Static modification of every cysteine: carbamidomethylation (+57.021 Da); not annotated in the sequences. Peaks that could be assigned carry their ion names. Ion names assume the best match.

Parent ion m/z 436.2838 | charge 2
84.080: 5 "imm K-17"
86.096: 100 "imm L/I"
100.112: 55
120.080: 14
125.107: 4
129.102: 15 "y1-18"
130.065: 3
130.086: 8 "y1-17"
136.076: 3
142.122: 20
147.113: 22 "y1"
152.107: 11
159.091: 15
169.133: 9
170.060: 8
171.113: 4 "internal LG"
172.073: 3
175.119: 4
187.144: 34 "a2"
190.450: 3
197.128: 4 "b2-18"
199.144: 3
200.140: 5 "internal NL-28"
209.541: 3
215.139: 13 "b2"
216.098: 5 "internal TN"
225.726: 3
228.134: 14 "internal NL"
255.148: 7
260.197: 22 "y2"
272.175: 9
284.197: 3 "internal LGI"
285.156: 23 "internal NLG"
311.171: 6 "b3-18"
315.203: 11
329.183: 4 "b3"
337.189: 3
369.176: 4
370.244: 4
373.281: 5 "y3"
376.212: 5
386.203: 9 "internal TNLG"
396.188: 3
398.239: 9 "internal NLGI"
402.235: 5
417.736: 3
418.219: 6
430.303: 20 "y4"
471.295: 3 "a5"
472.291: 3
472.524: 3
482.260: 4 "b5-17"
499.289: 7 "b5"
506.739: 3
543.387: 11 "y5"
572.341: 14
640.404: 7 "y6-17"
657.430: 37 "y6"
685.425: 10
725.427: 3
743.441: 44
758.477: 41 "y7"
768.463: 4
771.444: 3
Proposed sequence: LTNLGILK
P(correct): 99%
Theoretical neutral mass: 870.5539 Da | Precursor error: -0.9 ppm | Backbone bonds with an ion: 7 of 7 | Order not fixed by the main ion series: none
Likely interfering peptide: WLGLSPAK [z=2] - y3 315.203, y4 402.235, y6 572.341, y7 685.425

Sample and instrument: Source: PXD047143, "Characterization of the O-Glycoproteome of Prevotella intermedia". The material is from Prevotella intermedia ATCC 25611 = DSM 20706. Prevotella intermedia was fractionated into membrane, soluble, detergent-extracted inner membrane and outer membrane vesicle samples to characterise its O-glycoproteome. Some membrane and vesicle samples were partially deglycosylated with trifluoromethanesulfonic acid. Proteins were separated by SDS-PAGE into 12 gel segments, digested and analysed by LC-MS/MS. The sample was digested using trypsin. Analysis was carried out on Orbitrap Fusion Lumos.